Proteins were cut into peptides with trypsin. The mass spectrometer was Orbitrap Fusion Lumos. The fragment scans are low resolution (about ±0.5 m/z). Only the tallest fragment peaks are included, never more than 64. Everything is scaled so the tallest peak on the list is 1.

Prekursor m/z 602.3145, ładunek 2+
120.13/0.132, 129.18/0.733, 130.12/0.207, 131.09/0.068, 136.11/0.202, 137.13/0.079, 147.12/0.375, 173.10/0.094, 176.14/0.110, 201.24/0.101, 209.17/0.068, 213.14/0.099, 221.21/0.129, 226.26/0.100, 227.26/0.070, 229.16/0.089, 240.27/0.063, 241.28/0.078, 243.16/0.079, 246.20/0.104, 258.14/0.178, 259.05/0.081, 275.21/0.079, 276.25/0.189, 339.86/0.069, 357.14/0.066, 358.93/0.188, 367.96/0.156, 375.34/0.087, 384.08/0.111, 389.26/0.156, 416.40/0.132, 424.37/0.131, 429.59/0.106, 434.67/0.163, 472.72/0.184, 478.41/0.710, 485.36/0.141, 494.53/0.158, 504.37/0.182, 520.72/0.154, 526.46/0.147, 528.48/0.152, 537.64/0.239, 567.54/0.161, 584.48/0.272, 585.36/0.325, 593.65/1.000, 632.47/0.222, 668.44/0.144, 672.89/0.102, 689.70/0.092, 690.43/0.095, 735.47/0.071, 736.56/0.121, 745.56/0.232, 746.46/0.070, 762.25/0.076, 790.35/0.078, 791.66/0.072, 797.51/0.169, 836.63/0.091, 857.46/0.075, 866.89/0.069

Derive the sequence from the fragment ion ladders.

The precursor is at m/z 602.3145, its charge is 2+, and its neutral mass is 1202.614 Da.

From a start of water plus a proton (19.018), the y ions read from the C-terminal end:
y1 147.12: +128.10 = K/Q
y2 276.25: +129.13 = E
y3 389.26: +113.01 = L/I
y4 504.37: +115.11 = D
y5 632.47: +128.10 = K/Q
The whole peptide (MH+) lies 571.15 above the last y ion, matching unidentified residues

Reading the b ions from the N-terminus, with a proton (1.007) as the start:
b2 229.16: +228.15 = a gap that could be D + L/I, or E + V, or M + P, or N + N
b3 357.14: +127.98 = K/Q
b4 485.36: +128.22 = K/Q

Joining the ladders at b 485.36 and y 632.47: 86.80 = S

So far the sequence reads <228.15>(K/Q)(K/Q)S(K/Q)DLE(K/Q), with masses in place of the unread parts. Each L may be isoleucine.

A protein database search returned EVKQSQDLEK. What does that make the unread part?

228.15: EV, 228.111 by calculation
Calculated mass 1202.614 Da; observed 1202.614 Da.

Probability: 0.99
Explained peaks:
129.18,y1-H2O
147.12,y1
201.24,a2
229.16,b2
258.14,y2-H2O
276.25,y2
357.14,b3
389.26,y3
424.37,y7^2
485.36,b4
504.37,y4
593.65,p-H2O^2
632.47,y5
797.51,b7-H2O